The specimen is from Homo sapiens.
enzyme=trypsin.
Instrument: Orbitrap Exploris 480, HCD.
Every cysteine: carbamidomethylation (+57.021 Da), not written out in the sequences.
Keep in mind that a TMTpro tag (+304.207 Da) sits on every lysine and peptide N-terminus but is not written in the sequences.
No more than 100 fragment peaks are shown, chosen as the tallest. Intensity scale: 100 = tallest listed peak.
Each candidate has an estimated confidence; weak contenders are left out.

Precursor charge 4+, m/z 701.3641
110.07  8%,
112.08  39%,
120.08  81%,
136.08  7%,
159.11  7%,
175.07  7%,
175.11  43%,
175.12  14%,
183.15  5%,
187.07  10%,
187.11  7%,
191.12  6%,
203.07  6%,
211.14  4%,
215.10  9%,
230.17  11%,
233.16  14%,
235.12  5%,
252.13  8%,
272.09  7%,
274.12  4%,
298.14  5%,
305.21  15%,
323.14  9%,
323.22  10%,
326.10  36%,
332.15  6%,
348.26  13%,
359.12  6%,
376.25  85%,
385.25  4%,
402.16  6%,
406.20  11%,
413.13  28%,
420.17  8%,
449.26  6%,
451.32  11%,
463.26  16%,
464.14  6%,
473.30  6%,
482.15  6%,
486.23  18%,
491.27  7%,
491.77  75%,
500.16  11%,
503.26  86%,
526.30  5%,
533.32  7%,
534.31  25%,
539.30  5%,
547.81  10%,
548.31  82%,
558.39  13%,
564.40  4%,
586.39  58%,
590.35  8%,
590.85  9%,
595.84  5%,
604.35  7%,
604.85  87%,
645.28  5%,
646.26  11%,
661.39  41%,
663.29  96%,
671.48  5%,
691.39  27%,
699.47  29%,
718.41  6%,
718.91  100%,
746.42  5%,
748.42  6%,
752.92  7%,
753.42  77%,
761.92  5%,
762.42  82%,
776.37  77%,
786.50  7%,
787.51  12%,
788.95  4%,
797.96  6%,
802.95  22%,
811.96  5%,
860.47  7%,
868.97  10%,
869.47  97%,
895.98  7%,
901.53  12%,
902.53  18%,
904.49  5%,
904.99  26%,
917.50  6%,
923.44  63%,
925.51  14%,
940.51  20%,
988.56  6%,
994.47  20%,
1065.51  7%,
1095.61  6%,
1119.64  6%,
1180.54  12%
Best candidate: EVGTPHGIILDSVDAAFICPGSSR
Certainty: very strong
Competing matches: none close
Molecular formula: C116[13C]7H197N31[15N]2O39S
Calculated mass: 2801.4343 Da
Error: -2.5 ppm
Matched intensity: 68%
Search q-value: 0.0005
Order not shown by the fragments: E1-V2, P5-H6, G21-S23
Annotated peaks: {"175.12": "y1", "406.20": "y4", "503.26": "y5", "252.13": "y5(2+)", "663.29": "y6", "332.15": "y6(2+)", "776.37": "y7", "923.44": "y8", "994.47": "y9", "1065.51": "y10", "1180.54": "y11", "533.32": "b2", "590.35": "b3", "691.39": "b4", "925.51": "b6", "463.26": "b6(2+)", "491.77": "b7(2+)", "1095.61": "b8", "548.31": "b8(2+)", "604.85": "b9(2+)", "661.39": "b10(2+)", "718.91": "b11(2+)", "762.42": "b12(2+)", "811.96": "b13(2+)", "869.47": "b14(2+)", "904.99": "b15(2+)", "940.51": "b16(2+)", "486.23": "y5-NH3", "645.28": "y6-H2O", "646.26": "y6-NH3", "323.14": "y6-H2O(2+)", "539.30": "b8-H2O(2+)", "595.84": "b9-H2O(2+)", "753.42": "b12-H2O(2+)", "802.95": "b13-H2O(2+)", "860.47": "b14-H2O(2+)", "895.98": "b15-H2O(2+)", "159.11": "int(SV-CO)", "175.07": "int(SS)", "187.07": "int(DA)", "187.11": "int(SV)", "203.07": "int(DS)", "215.10": "int(VD)", "235.12": "int(PH)", "274.12": "int(IC)", "110.07": "immonium H", "120.08": "immonium F", "305.21": "intact tag"}